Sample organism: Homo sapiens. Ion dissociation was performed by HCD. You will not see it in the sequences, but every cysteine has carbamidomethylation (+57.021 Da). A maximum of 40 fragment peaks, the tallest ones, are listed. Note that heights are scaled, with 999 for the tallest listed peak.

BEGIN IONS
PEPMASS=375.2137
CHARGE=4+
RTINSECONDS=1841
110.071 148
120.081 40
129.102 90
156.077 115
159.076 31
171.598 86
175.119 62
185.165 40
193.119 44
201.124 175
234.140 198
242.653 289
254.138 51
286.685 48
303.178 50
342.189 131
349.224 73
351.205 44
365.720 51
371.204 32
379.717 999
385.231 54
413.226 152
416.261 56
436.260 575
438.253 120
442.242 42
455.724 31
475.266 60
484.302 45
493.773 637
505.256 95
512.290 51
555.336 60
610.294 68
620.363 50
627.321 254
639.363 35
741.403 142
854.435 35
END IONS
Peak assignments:
175.119 → y1+
303.178 → y3+
416.261 → y4+
286.685 → y5++
351.205 → y6++
379.717 → y7++
436.260 → y8++
493.773 → y9++
438.253 → y12+++
342.189 → b3+
171.598 → b3++
413.226 → b4+
512.290 → b5+
627.321 → b6+
555.336 → y5-NH3+
741.403 → y7-NH3+
371.204 → y7-NH3++
610.294 → b6-NH3+
385.231 → a4+
484.302 → a5+
442.242 → int RAVD
Peptide candidates:
1. GQRAVDIGERIGAR: 90%
Modifications: none
Molecular formula: C61H108N24O20
Calculated mass: 1496.8172 Da
Intensity explained: 69%
Protein: Alanine--glyoxylate aminotransferase (AGXT, P21549)
Protein positions: 109-122
Precursor neutral mass: 1496.826 Da
Residues whose order the peaks leave open: G1-Q2, G12-A13